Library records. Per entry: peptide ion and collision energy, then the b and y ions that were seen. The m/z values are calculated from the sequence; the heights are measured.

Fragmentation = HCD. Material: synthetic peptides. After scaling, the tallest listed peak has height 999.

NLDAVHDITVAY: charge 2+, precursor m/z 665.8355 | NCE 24
182.081	723	y1
228.134	118	b2
253.118	999	y2
343.161	22	b3
352.187	80	y3
414.198	28	b4
439.722	29	b8^2
453.234	64	y4
490.246	269	b9^2
513.267	29	b5
539.780	239	b10^2
575.299	232	b11^2
650.326	25	b6
765.353	49	b7
818.404	26	y7
878.437	276	b8
917.473	18	y8
979.484	558	b9
988.510	20	y9
1078.553	650	b10
1103.537	130	y10
1149.590	430	b11

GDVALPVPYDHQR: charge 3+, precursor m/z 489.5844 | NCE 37
173.056	58	b2
175.119	84	y1
220.622	8	y3^2
272.124	270	b3
278.135	6	y4^2
303.178	55	y2
343.161	115	b4
359.667	39	y5^2
408.193	567	y6^2
440.236	428	y3
456.245	10	b5
457.728	24	y7^2
506.254	8	y8^2
555.263	181	y4
562.796	5	y9^2
718.327	204	y5
815.379	999	y6
914.448	60	y7
1011.501	115	y8

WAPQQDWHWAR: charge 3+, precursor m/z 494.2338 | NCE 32
175.119	273	y1
246.156	193	y2
258.124	214	b2
285.151	159	y4^2
378.190	293	y5^2
432.235	543	y3
435.704	52	y6^2
499.733	67	y7^2
563.763	122	y8^2
569.294	390	y4
611.294	40	b5
612.289	999	y9^2
647.807	156	y10^2
755.374	398	y5
870.401	257	y6
998.459	475	y7
1126.518	124	y8